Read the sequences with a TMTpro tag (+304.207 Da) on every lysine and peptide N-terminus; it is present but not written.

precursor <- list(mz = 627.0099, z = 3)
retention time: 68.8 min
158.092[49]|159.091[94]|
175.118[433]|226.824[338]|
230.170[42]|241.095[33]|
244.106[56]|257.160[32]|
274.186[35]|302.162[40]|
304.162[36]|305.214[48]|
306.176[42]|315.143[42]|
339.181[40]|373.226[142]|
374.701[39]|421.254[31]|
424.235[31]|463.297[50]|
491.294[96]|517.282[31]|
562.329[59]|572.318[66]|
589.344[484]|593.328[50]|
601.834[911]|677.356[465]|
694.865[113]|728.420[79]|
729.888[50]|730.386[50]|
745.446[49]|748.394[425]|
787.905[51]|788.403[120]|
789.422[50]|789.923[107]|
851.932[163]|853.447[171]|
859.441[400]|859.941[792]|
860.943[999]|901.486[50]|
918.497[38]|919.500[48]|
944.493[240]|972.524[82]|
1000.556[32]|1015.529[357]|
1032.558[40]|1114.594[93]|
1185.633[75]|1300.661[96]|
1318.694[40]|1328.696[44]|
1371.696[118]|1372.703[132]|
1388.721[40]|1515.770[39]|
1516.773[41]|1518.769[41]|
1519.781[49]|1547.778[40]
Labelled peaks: 175.12 is y1 +R, 274.19 is y2 +V, 421.25 is y3 +F, 589.34 is y5 +PA, 745.45 is y6 +R, 373.23 is y6++, 1032.56 is y9 +ASE, 601.83 is y11++ +AV, 1388.72 is y13 +AD, 694.87 is y13++, 491.29 is b1 +W, 562.33 is b2 +A, 677.36 is b3 +D, 748.39 is b4 +A, 918.50 is b6 +VA, 729.89 is b11++, 158.09 is y1-NH3, 257.16 is y2-NH3, 572.32 is y5-NH3, 728.42 is y6-NH3, 944.49 is y8-NH3, 1015.53 is y9-NH3, 1114.59 is y10-NH3, 1185.63 is y11-NH3, 1300.66 is y12-NH3, 1371.70 is y13-NH3, 730.39 is b4-H2O, 463.30 is a1, 159.09 is immonium W, 305.21 is cleaved tag, 1372.70 is y13-NH3 13C
Best candidate: WADAVASERPAFVR
Probability correct: 0.99
Theoretical neutral mass: 1878.0073 Da; Mass error: +0.3 ppm; Matched intensity: 54%; Stretches of unproven order: S7-E8, P10-A11

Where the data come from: Protein digestion was performed with trypsin. These spectra were measured on Orbitrap Fusion Lumos.